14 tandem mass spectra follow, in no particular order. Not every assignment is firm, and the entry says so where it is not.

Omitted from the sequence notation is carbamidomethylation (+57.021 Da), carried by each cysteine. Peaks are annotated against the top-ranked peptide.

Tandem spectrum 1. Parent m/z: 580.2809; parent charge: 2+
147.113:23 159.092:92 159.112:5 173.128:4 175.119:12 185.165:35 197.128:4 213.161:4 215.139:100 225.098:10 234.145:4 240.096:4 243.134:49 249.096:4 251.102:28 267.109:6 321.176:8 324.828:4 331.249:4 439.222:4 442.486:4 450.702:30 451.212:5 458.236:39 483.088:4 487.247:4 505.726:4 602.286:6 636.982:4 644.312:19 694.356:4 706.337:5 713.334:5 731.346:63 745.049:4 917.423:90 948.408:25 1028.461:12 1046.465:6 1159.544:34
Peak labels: 147.113 is y1 +K; 234.145 is y2 +S; 321.176 is y3 +S; 458.236 is y4 +H; 644.312 is y5 +W; 731.346 is y6 +S; 917.423 is y7 +W; 1046.465 is y8 +E; 243.134 is b2 +LE; 713.334 is y6-H2O; 450.702 is y7-NH3^2+; 1028.461 is y8-H2O; 215.139 is a2; 1159.544 is precursor; 225.098 is HS internal; 159.092 is Imm-W
ID: LEWSWHSSK, probability 0.99
Chemical formula: C54H74N14O15
Calculated mass: 1158.5458 Da
Precursor mass error: +1.2 ppm
Organism: Caenorhabditis elegans

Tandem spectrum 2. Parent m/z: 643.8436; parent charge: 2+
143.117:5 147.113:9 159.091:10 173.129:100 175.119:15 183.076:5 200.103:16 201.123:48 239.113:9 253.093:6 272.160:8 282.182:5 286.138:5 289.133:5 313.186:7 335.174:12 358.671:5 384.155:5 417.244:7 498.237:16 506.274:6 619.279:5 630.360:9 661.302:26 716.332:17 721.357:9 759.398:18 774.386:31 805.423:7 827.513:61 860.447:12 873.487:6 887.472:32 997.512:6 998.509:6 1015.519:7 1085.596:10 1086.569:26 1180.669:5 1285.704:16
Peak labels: 147.113 is y1 +K; 335.174 is y3 +GM; 498.237 is y4 +Y; 661.302 is y5 +Y; 774.386 is y6 +I; 887.472 is y7 +L; 1015.519 is y8 +Q; 1086.569 is y9 +A; 201.123 is b2 +SL; 272.160 is b3 +A; 998.509 is y8-NH3; 173.129 is a2; 200.103 is AQ internal; 313.186 is LAQ internal; 384.155 is YYG internal
ID: SLAQLIYYGMK, probability 0.99
Chemical formula: C60H95N13O16S
Calculated mass: 1285.6740 Da
Precursor mass error: -1.1 ppm
Organism: Caenorhabditis elegans

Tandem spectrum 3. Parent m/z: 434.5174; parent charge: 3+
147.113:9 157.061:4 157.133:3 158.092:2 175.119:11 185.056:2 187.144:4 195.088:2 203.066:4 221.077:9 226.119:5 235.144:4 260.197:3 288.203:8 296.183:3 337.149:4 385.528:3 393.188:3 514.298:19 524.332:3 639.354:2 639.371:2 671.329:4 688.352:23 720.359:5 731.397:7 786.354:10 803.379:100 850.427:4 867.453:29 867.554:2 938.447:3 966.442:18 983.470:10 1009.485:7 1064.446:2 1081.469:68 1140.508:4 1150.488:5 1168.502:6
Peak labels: 221.077 is y2 +SD; 688.352 is b5; 803.379 is b6 +D; 966.442 is b7 +Y; 1081.469 is b8 +D; 1168.502 is b9 +S; 203.066 is y2-H2O; 296.183 is b2-NH3; 671.329 is b5-NH3; 786.354 is b6-NH3; 393.188 is b6-H2O^2+; 1064.446 is b8-NH3; 1150.488 is b9-H2O; 938.447 is a7; 1140.508 is a9
ID: RRPYDDYDSD, probability 0.99
Chemical formula: C54H76N16O22
Calculated mass: 1300.5320 Da
Precursor mass error: -1.3 ppm
Organism: Caenorhabditis elegans

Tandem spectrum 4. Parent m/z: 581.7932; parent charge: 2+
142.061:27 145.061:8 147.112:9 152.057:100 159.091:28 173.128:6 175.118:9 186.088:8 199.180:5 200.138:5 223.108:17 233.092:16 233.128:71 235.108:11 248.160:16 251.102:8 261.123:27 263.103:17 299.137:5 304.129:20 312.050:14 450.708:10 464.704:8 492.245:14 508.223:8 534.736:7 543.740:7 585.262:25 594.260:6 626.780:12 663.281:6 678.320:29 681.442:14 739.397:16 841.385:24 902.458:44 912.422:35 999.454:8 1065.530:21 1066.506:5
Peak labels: 147.112 is y1 +K; 248.160 is y2 +T; 739.397 is y6; 902.458 is y7 +Y; 1065.530 is y8 +Y; 261.123 is b2 +PY; 233.128 is a2; 492.245 is YNTL internal
ID: PYYYNTLTK, probability 0.99
Chemical formula: C56H79N11O16
Calculated mass: 1161.5706 Da
Precursor mass error: +1.0 ppm
Organism: Caenorhabditis elegans

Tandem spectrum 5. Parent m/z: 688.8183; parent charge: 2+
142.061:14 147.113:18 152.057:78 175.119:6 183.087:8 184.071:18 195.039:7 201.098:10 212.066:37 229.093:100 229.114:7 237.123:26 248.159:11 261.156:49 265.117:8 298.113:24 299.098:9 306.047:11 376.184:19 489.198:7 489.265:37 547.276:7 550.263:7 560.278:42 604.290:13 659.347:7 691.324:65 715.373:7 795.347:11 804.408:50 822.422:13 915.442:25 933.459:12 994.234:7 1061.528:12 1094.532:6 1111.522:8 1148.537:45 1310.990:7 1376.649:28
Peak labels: 147.113 is y1 +K; 261.156 is y2 +N; 376.184 is y3 +D; 489.265 is y4 +L; 604.290 is y5 +D; 691.324 is y6 +S; 804.408 is y7 +L; 933.459 is y8 +Q[Deamidated]; 1148.537 is y10 +SQ; 229.093 is b2 +NN; 915.442 is y8-H2O; 212.066 is b2-NH3; 298.113 is b3-H2O; 299.098 is b3-NH3; 201.098 is a2
ID: NNSQQ[Deamidated]LSDLDNK, probability 0.60; else NNSQ[Deamidated]QLSDLDNK, probability 0.35
Organism: Caenorhabditis elegans

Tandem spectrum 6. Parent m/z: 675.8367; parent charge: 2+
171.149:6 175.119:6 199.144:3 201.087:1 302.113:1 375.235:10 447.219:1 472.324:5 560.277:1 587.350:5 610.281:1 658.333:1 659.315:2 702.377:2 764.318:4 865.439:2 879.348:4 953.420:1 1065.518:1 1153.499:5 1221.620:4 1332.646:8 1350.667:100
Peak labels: 175.119 is y1 +R; 472.324 is y4 +LLA; 587.350 is y5 +D; 702.377 is y6 +N[Deamidated]; 865.439 is y7 +Y; 1065.518 is y9 +AE; 1221.620 is y10 +R; 764.318 is b6; 879.348 is b7 +D; 1350.667 is precursor
ID: ERAEYN[Deamidated]DLLAR, probability 0.99
Chemical formula: C57H91N17O21
Calculated mass: 1349.6575 Da
Precursor mass error: +1.0 ppm
Organism: Caenorhabditis elegans

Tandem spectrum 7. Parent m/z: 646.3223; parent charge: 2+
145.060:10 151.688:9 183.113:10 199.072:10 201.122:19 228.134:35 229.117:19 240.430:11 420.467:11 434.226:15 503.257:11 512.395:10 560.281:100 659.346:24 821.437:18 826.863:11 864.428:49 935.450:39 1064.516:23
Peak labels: 434.226 is y4; 864.428 is y8; 935.450 is y9 +A; 1064.516 is y10 +E; 228.134 is b3 +GAV
ID: GAVEATSEITEGK, probability 0.90
Chemical formula: C53H90N14O23
Calculated mass: 1290.6303 Da
Precursor mass error: -0.2 ppm
Organism: Caenorhabditis elegans

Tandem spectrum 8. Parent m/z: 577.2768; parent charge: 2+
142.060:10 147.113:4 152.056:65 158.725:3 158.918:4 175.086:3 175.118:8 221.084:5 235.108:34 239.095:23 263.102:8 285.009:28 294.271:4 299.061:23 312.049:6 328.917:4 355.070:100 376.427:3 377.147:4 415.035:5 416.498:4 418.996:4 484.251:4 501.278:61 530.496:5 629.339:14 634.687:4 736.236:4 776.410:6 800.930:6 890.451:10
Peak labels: 175.118 is y1 +R; 501.278 is y4 +PQT; 629.339 is y5 +Q; 776.410 is y6 +F; 890.451 is y7 +N; 263.102 is b2 +DF; 377.147 is b3 +N; 484.251 is y4-NH3; 235.108 is a2
ID: DFNFQPQTR with an M+1 precursor, probability 0.99
Chemical formula: C51H73N15O16
Calculated mass: 1151.5360 Da
Organism: Caenorhabditis elegans

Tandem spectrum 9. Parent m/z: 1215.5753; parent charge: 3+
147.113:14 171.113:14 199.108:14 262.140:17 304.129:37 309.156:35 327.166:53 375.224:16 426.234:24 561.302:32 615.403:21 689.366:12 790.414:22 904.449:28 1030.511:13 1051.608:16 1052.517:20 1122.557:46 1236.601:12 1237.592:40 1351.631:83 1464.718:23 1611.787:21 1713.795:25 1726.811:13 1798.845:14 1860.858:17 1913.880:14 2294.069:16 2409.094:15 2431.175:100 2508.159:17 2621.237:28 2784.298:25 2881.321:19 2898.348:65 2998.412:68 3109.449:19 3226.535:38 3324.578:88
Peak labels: 147.113 is y1 +K; 262.140 is y2 +D; 375.224 is y3 +L; 561.302 is y4 +W; 689.366 is y5 +Q; 790.414 is y6 +T; 904.449 is y7 +N; 1122.557 is y9 +AF; 1237.592 is y10 +N[Deamidated]; 1611.787 is y13 +FIN; 1726.811 is y14 +D; 2409.094 is y20; 2508.159 is y21 +V; 2621.237 is y22 +L; 2784.298 is y23 +Y; 2898.348 is y24 +N; 3226.535 is y27 +TQV; 1236.601 is b11; 1351.631 is b12 +D; 1464.718 is b13 +L; 2294.069 is b20; 2881.321 is y24-NH3; 304.129 is b3-H2O; 171.113 is PT-CO internal; 199.108 is PT internal; 309.156 is PTQ-H2O internal; 327.166 is PTQ internal; 426.234 is PTQV internal
ID: SSFPTQVNYLVDLMHDADFINN[Deamidated]AFNTQWLDK, probability 0.55; else SSFPTQVNYLVDLMHDADFIN[Deamidated]NAFNTQWLDK, probability 0.40
Organism: Caenorhabditis elegans

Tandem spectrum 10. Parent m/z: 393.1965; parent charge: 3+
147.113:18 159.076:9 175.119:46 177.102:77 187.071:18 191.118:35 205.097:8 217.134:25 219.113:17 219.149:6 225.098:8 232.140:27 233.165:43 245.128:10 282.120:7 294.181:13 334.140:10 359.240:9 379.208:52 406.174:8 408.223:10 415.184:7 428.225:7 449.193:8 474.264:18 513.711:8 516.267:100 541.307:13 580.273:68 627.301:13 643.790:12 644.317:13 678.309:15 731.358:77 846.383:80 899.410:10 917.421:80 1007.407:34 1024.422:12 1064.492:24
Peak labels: 175.119 is y1 +R; 232.140 is y2 +G; 379.208 is y3 +F; 516.267 is y4 +H; 731.358 is y6 +SQ; 846.383 is y7 +D; 917.421 is y8 +A; 1064.492 is y9 +F; 627.301 is y5-NH3; 415.184 is y7-NH3^2+; 899.410 is y8-H2O; 233.165 is a2; 159.076 is AD-CO internal; 177.102 is FG-CO internal; 187.071 is AD internal; 191.118 is FA-CO internal; 205.097 is FG internal; 219.113 is FA internal; 334.140 is FAD internal
ID: IFADSQHFGR, probability 0.99
Chemical formula: C53H76N16O15
Calculated mass: 1176.5676 Da
Precursor mass error: +0.1 ppm
Organism: Caenorhabditis elegans

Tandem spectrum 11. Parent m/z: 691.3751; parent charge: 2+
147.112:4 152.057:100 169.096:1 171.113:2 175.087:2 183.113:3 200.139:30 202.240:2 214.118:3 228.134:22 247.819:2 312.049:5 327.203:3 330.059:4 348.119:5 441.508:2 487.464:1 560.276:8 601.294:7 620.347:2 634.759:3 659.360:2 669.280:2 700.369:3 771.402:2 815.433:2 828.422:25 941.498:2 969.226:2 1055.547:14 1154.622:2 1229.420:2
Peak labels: 147.112 is y1 +K; 601.294 is y7; 700.369 is y8 +V; 771.402 is y9 +A; 828.422 is y10 +G; 941.498 is y11 +L; 1055.547 is y12 +N; 1154.622 is y13 +V; 228.134 is b2 +NI; 327.203 is b3 +V; 200.139 is a2; 171.113 is LG internal; 214.118 is VN internal
ID: NIVNLGAVGN[Ammonia-loss]GTAAK, probability 0.65

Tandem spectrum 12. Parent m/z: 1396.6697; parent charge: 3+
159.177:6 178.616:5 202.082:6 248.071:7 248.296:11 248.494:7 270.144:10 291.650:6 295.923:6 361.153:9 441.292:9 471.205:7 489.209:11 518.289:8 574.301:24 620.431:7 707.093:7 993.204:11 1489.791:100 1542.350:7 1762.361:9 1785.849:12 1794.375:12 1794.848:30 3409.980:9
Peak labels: 518.289 is y5; 1489.791 is y14; 248.071 is b2 +SC; 361.153 is b3 +I; 489.209 is b5 +AG; 471.205 is b5-H2O; 202.082 is SN internal
ID: SCIAGLPPVEEHM[Oxidation]TFNPNADEPLYPAEEIYGIVGSNLK, probability 0.35; else SCIAGLP[Oxidation]PVEEHMTFNPNADEPLYPAEEIYGIVGSNLK, probability 0.05; else SCIAGLPP[Oxidation]VEEHMTFNPNADEPLYPAEEIYGIVGSNLK, probability 0.05; else SCIAGLPPVEEHMTFNP[Oxidation]NADEPLYPAEEIYGIVGSNLK, probability 0.05

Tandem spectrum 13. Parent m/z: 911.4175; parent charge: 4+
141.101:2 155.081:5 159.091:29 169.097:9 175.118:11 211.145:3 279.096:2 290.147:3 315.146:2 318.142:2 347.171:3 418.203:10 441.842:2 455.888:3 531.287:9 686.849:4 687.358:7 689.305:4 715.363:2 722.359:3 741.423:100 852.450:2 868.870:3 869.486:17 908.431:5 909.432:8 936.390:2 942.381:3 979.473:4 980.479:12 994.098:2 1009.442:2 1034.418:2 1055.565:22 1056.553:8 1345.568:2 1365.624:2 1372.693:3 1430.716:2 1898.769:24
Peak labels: 175.118 is y1 +R; 290.147 is y2 +D; 418.203 is y3 +Q; 531.287 is y4 +I; 741.423 is y6 +PL; 869.486 is y7 +Q; 1055.565 is y8 +W; 1372.693 is y11 +PGY; 686.849 is y11^2+; 715.363 is y12^2+ +G; 1009.442 is b11; 1898.769 is b20; 852.450 is y7-NH3; 1365.624 is y26-H2O^2+; 141.101 is PA-CO internal; 155.081 is GP internal; 169.097 is PA internal; 211.145 is PL internal; 315.146 is WQ internal; 318.142 is GYP internal; 159.091 is Imm-W
ID: YGGRPSYGGGGYGN[Deamidated]GGGYGYPAFGPGYWQPLIQDR, probability 0.90
Chemical formula: C168H224N44O49
Calculated mass: 3641.6389 Da
Precursor mass error: +0.6 ppm
Organism: Caenorhabditis elegans

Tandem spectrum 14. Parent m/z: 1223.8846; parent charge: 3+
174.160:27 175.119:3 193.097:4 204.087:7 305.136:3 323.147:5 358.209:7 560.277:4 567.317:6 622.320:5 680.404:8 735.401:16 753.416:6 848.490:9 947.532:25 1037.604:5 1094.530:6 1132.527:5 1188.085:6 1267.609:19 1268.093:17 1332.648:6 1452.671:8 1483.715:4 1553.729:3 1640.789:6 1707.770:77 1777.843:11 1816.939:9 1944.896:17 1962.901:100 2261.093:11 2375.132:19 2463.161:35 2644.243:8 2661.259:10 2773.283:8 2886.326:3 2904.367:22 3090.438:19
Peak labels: 175.119 is y1 +R; 947.532 is y8; 1816.939 is y15; 2261.093 is y19; 2463.161 is y21 +SN[Deamidated]; 1267.609 is y22^2+ +A; 2904.367 is y25 +NQQ; 1452.671 is y25^2+; 3090.438 is y26 +W; 2644.243 is y23-H2O; 2773.283 is y24-NH3; 2886.326 is y25-H2O; 193.097 is a2
ID: GYENNWNQQASN[Deamidated]SNQDNQERNEVPAYVLQTR with an M+2 precursor, probability 0.30; else GYENNWN[Deamidated]QQASNSNQDNQERNEVPAYVLQTR with an M+2 precursor, probability 0.15; else GYENNWNQQASNSN[Deamidated]QDNQERNEVPAYVLQTR with an M+2 precursor, probability 0.10; else GYENNWNQ[Deamidated]QASNSNQDNQERNEVPAYVLQTR with an M+2 precursor, probability 0.05

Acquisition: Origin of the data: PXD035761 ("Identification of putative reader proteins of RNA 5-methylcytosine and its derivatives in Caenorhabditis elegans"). Sample source (organism): Caenorhabditis elegans. Proteolysis was carried out with trypsin. MS/MS acquired on Q Exactive. Where isotope peaks gave a fragment's charge, it was converted to its singly charged m/z.